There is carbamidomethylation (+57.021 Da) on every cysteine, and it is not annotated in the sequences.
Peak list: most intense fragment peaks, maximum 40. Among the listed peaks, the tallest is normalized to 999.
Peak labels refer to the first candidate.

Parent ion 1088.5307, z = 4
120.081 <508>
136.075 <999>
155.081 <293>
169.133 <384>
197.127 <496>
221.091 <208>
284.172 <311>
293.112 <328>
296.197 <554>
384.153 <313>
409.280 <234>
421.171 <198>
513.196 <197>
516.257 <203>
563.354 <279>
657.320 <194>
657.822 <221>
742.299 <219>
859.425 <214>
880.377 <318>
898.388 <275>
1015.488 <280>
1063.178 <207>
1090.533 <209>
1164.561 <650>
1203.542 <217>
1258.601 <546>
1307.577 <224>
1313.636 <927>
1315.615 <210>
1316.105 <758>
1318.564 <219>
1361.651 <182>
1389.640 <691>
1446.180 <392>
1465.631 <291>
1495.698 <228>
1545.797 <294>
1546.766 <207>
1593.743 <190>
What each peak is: 284.172 is y2, 516.257 is y4, 859.425 is y7, 1313.636 is y11, 657.320 is y11 2+, 1164.561 is y19 2+, 1258.601 is y21 2+, 1316.105 is y22 2+, 1389.640 is y23 2+, 1446.180 is y24 2+, 1495.698 is y25 2+, 221.091 is b2, 384.153 is b3, 513.196 is b4, 742.299 is b6, 898.388 is b8, 1361.651 is b13, 1307.577 is y22-NH3 2+, 880.377 is b8-H2O, 155.081 is int. GP, 169.133 is int. PV-CO, 197.127 is int. PV, 293.112 is int. YE, 296.197 is int. PVV, 409.280 is int. LPVV, 421.171 is int. YEQ, 120.081 is Imm-F, 136.075 is Imm-Y, 657.822 is y11 2+ isotope
Likeliest peptide: GYYEQTGVGPLPVVLFN[Deamidated]GMPFEREQLDPDELETITMHK
Assignment confidence: 90%
Formula: C196H296N46O62S2
Monoisotopic mass: 4350.0865 Da
Error: +1.7 ppm
Backbone bonds with an ion: 15 of 37
Protein's organism: Homo sapiens
Order not fixed by the main ion series: G1-Y2, Q5-T6, G7-V8, G9-V13, G18-M19, P20-D27, P28-L31, E32-I34, T35-M36, H37-K38

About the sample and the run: Sample source (organism): Homo sapiens. Recorded for this sample: material: ejaculated spermatozoa. The enzyme used for digestion was trypsin. Fragmentation: HCD.